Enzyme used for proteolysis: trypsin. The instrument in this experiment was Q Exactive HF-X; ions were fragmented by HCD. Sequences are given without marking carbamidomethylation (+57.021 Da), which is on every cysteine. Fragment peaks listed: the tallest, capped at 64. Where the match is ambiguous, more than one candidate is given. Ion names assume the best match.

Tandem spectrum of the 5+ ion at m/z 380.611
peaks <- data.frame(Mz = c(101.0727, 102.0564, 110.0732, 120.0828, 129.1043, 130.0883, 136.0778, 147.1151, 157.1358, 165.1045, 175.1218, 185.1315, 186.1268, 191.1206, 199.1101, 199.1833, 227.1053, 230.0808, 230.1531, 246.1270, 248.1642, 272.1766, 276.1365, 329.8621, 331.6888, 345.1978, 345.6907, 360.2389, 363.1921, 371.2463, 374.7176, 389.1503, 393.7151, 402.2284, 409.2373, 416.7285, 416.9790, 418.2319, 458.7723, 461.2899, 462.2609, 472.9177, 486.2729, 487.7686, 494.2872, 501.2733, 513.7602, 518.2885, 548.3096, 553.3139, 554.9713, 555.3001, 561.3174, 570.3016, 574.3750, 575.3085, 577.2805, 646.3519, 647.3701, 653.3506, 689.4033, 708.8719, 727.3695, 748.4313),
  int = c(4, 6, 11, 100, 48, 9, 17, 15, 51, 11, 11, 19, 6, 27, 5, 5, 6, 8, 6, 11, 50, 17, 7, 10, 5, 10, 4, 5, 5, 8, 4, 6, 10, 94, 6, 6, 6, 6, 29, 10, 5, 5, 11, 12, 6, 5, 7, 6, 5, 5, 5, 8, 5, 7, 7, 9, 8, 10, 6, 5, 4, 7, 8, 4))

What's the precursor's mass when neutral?
Using (m/z − 1.00728) × 5, the mass is 1898.019 Da.

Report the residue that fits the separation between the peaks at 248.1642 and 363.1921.
The difference is 115.0279, which corresponds to aspartate (D), residue mass 115.0269.

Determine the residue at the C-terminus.
Lysine, written K.

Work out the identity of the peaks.
147.1151 y1, 248.1642 y2, 363.1921 y3, 462.2609 y4, 748.4313 y7, 374.7176 y7(2+), 487.7686 y9(2+), 518.2885 y14(3+), 129.1043 y1-18, 130.0883 y1-17, 230.1531 y2-18, 191.1206 a2, 101.0727 immonium Q, 102.0564 immonium E, 110.0732 immonium H, 120.0828 immonium F

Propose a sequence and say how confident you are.
AFQAEHKLPETGKVDTK [very strong, 99%]

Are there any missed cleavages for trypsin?
Cleavage was missed after K7 and K13, for a total of 2.

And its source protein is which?
Carboxy-terminal processing protease CtpA (ctpA, A0A2X0QGP3, Brochothrix thermosphacta), residues 463 to 479; number of other genes with the same peptide: 1.

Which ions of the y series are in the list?
y1, y2, y3, y4, y7, y9 and y14.

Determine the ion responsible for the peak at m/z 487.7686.
Peak at m/z 487.7686, assigned y9(2+): the last 9 residues (PETGKVDTK), charge 2+.